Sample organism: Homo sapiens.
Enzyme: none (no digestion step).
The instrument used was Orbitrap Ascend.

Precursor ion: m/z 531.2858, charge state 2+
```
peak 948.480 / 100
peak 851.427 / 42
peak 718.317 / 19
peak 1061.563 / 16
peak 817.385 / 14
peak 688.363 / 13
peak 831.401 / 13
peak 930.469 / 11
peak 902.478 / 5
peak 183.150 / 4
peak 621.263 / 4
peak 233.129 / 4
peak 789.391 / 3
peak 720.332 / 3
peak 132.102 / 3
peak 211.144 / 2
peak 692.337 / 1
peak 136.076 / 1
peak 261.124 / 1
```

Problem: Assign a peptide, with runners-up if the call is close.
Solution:
1. LPYGREDVL | 0.99

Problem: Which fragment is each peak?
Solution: y(8) 948.48; y(7) 851.43; internal PYGRED 718.32; p 1061.56; y(6) 688.36; b(7) 831.40; b(8) 930.47; a(8) 902.48; a(2) 183.15; internal PY-CO 233.13; y(1) 132.10; b(2) 211.14; immonium Y 136.08; internal PY 261.12